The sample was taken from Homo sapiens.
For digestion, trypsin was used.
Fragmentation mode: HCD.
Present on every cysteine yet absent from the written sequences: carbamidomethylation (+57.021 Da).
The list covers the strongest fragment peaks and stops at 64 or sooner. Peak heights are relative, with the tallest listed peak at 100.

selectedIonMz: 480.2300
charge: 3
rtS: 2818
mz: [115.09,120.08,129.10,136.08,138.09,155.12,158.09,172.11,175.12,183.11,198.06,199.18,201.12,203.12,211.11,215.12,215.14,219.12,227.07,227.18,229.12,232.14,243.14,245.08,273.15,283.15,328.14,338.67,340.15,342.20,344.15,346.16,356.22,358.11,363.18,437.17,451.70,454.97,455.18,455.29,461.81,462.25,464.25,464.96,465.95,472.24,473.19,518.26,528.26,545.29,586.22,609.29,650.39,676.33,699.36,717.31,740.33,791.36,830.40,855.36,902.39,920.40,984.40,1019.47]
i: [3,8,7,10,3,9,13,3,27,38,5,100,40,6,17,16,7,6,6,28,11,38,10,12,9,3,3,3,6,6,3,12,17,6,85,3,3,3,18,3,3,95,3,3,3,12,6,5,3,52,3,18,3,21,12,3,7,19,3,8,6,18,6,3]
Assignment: LIEVEDMM(ox)VMGR (prob. 99%)
Modifications: oxidation on M8
Calculated monoisotopic mass: 1437.6666 Da
Precursor mass error: +1.1 ppm
Cleavages seen: 10 of 11
Taxon: Homo sapiens
Identified fragments: 158.09 is y1-NH3 | 175.12 is y1 | 199.18 is a2 | 201.12 is internal-EV-CO | 211.11 is internal-EV-H2O | 215.12 is y2-NH3 | 215.14 is internal-IE-CO | 227.07 is internal-ED-H2O | 227.18 is b2 | 229.12 is internal-EV | 232.14 is y2 | 243.14 is internal-IE | 245.08 is internal-ED | 342.20 is internal-IEV | 344.15 is internal-VED | 346.16 is y3-NH3 | 356.22 is b3 | 363.18 is y3 | 455.29 is b4 | 462.25 is y4 | 473.19 is internal-EVED | 545.29 is y5-CH4SO | 609.29 is y5 | 676.33 is y6-CH4SO | 699.36 is b6 | 740.33 is y6 | 791.36 is y7-CH4SO | 830.40 is b7 | 855.36 is y7 | 920.40 is y8-CH4SO | 984.40 is y8 | 1019.47 is y9-CH4SO